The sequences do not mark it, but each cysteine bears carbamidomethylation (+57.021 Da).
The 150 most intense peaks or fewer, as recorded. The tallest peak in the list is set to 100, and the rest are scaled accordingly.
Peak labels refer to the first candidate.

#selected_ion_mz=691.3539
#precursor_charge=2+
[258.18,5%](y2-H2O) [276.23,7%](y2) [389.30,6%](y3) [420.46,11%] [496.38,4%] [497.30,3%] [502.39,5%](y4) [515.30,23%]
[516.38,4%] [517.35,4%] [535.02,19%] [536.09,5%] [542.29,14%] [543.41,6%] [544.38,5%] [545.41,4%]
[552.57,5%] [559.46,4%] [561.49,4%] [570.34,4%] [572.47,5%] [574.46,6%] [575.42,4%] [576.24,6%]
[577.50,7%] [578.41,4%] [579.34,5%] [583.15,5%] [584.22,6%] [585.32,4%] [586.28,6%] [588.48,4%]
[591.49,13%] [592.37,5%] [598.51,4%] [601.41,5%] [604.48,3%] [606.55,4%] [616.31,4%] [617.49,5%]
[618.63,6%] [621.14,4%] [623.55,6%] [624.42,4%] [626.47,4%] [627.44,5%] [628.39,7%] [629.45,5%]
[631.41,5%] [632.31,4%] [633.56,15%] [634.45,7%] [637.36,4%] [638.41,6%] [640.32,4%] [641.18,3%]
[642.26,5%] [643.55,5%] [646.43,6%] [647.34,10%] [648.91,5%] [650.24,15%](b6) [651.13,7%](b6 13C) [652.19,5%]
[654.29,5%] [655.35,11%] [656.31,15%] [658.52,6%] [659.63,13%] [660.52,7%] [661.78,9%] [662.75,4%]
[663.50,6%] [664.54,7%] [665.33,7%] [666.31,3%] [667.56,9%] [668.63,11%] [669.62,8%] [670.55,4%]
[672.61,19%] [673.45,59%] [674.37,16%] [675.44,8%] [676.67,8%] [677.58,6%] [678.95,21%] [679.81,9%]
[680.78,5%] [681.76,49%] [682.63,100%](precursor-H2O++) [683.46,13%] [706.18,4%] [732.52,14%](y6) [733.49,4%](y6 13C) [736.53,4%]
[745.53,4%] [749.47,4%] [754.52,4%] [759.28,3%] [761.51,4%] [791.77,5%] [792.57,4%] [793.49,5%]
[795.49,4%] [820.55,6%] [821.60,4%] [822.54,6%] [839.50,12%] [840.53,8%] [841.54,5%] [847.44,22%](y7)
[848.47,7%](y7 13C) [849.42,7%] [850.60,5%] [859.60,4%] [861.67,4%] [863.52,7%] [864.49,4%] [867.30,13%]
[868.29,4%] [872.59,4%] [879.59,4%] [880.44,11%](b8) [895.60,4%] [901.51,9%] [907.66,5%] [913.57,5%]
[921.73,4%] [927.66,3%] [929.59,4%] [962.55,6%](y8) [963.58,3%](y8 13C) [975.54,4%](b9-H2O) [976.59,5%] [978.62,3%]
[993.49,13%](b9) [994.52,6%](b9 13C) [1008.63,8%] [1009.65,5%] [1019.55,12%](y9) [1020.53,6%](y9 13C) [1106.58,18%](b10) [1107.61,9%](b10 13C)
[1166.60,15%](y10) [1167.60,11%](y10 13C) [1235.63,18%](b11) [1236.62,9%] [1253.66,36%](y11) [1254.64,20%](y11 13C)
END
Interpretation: KSFGDDVMLLEK (99%)
Mods: none
Calculated mass: 1380.6959 Da
Precursor mass error: -1.9 ppm
Bond coverage: 10 of 11
Precursor neutral mass: 1380.693 Da
Order not fixed by the main ion series: V7-M8

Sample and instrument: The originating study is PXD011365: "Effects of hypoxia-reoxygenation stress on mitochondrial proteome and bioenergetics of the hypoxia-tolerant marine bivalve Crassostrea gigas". In terms of species, the sample is from Magallana gigas. Sample conditions: material: gill mitochondria; extract: phosphoprotein-enriched mitochondrial proteins. The sample was digested using trypsin. MS2 resolution: low (0.5 m/z tolerance).